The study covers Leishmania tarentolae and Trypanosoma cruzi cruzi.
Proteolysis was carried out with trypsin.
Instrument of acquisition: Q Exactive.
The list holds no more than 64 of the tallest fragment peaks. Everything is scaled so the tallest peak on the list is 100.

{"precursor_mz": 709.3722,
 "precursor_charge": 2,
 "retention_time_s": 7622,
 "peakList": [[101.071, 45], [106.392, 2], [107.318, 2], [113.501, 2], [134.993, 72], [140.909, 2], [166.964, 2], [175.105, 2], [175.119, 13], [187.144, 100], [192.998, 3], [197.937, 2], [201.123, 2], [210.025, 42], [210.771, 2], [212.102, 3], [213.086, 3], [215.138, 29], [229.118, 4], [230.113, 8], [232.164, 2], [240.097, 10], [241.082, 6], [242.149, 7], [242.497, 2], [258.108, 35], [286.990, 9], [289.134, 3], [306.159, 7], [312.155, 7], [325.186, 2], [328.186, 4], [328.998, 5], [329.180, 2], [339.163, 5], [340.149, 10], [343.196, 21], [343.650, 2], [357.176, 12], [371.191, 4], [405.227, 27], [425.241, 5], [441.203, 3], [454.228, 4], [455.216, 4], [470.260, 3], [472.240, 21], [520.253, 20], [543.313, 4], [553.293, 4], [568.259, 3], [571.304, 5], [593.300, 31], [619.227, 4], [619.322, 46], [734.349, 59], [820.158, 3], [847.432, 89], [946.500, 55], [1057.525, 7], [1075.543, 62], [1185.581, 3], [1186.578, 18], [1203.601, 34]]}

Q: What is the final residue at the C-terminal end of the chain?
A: R, arginine.

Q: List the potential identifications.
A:
1. TLQEVLDVDVMR - secure, 99%

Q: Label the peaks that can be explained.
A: 101.071 is immonium Q | 175.119 is y1 | 187.144 is a2 | 201.123 is int. EV-28 | 215.138 is b2 | 229.118 is int. EV | 230.113 is int. QE-28 | 240.097 is int. QE-18 | 242.149 is int. LQ | 258.108 is int. QE | 289.134 is y2-17 | 306.159 is y2 | 325.186 is b3-18 | 328.186 is int. VLD | 339.163 is int. QEV-18 | 343.196 is b3 | 357.176 is int. QEV | 371.191 is int. LQE | 405.227 is y3 | 454.228 is b4-18 | 455.216 is b4-17 | 470.260 is int. LQEV | 472.240 is b4 | 520.253 is y4 | 543.313 is a5 | 553.293 is b5-18 | 571.304 is b5 | 593.300 is y10-18^2 | 619.322 is y5 | 734.349 is y6 | 847.432 is y7 | 946.500 is y8 | 1057.525 is y9-18 | 1075.543 is y9 | 1185.581 is y10-18 | 1186.578 is y10-17 | 1203.601 is y10

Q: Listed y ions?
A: y1, y2, y3, y4, y5, y6, y7, y8, y9 and y10.

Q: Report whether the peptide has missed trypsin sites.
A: The peptide contains none.